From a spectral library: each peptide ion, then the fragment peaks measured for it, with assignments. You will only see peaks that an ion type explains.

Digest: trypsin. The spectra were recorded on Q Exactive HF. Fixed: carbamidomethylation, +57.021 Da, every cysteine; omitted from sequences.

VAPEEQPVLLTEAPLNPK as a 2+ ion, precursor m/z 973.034
169.1333: I = 5 internal PV-28
197.1282: I = 6 internal PV
199.1073: I = 22 internal PE-28
211.1427: I = 4 internal PL
226.1547: I = 5 y2-18
227.1021: I = 60 internal PE
240.0972: I = 4 internal EQ-18
241.0810: I = 7 internal EE-18
244.1650: I = 29 y2
258.1077: I = 9 internal EQ
259.0920: I = 4 internal EE
310.2122: I = 11 internal PVL
325.1861: I = 20 internal QPV
341.1814: I = 7 y3-17
356.1442: I = 57 internal PEE
358.2076: I = 13 y3
369.1396: I = 4 internal EEQ-18
387.1499: I = 6 internal EEQ
396.2246: I = 5 internal APLN
423.2955: I = 5 internal PVLL
427.1812: I = 5 internal APEE
484.2030: I = 79 internal PEEQ
526.2507: I = 5 b5
551.3174: I = 9 y5-17
568.3441: I = 58 y5
581.2521: I = 5 internal PEEQP
626.3151: I = 8 a6
639.3810: I = 24 y6
654.3039: I = 10 b6
701.4070: I = 4 y13-18^2
768.4241: I = 10 y7
869.4704: I = 32 y8
887.9838: I = 9 y16^2
888.4818: I = 14 y16^2 13C
982.5545: I = 28 y9
1095.6366: I = 22 y10
1194.7078: I = 6 y11
1274.7417: I = 4 y12-17
1291.7595: I = 100 y12
1402.7992: I = 6 y13-17
1419.8148: I = 10 y13
1531.8322: I = 4 y14-17
1548.8678: I = 6 y14
1549.8672: I = 8 y14 13C
Certainty: high